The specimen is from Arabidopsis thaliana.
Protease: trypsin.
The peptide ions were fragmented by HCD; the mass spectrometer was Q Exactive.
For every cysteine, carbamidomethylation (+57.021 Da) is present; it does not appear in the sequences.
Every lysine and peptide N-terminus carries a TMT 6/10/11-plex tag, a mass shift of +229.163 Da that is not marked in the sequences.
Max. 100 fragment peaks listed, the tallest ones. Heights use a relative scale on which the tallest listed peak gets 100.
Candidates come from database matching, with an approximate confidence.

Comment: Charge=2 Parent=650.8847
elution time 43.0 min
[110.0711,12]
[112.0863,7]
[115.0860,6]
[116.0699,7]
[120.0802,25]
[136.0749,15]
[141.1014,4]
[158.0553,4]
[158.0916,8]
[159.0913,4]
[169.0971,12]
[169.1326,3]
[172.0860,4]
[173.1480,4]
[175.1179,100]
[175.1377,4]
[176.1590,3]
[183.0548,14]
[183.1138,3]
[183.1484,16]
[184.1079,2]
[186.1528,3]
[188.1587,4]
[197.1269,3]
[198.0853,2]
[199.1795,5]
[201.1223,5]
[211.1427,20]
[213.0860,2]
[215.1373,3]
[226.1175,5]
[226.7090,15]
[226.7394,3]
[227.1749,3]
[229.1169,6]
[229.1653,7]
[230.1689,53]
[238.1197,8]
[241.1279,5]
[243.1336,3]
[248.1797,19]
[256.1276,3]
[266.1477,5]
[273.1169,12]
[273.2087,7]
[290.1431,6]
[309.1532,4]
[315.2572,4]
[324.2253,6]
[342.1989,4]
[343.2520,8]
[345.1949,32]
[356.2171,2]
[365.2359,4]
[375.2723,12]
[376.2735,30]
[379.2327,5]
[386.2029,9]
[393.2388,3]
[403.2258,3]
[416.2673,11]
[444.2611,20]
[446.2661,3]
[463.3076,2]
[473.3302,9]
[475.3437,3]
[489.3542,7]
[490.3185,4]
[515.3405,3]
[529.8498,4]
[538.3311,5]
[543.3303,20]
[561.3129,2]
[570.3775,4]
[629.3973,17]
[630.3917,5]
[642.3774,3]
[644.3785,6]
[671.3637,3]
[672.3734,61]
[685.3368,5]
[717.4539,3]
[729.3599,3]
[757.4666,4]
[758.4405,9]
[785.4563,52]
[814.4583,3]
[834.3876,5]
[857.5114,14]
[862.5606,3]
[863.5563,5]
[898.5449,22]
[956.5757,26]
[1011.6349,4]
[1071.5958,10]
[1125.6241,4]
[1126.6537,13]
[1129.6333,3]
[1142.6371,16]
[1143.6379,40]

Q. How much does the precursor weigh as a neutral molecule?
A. It is 1299.755 Da, since (m/z − 1.00728) × 2 gives that value.

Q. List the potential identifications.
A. DVVELLLDR
Reliability: 99%

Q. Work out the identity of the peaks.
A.
175.1179: y1+
290.1431: y2+
403.2258: y3+
629.3973: y5+
758.4405: y6+
857.5114: y7+
956.5757: y8+
345.1949: b1+
444.2611: b2+
543.3303: b3+
672.3734: b4+
785.4563: b5+
898.5449: b6+
1011.6349: b7+
1126.6537: b8+
158.0916: y1-NH3+
273.1169: y2-NH3+
386.2029: y3-NH3+
416.2673: a2+
515.3405: a3+
644.3785: a4+
757.4666: a5+
642.3774: precursor-NH3++
199.1795: int. LL-CO
201.1223: int. VE-CO
215.1373: int. EL-CO
227.1749: int. LL
229.1169: int. VE
243.1336: int. EL
342.1989: int. VEL
356.2171: int. ELL
112.0863: immonium R-NH3
230.1689: whole tag
630.3917: y5+ isotope

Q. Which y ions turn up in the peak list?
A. y1, y2, y3, y5, y6, y7 and y8.

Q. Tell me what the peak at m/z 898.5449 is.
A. m/z 898.5449 is labelled b6+, which refers to the first 6 residues (DVVELL), charge 1+.

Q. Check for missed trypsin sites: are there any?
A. Missed sites: 0.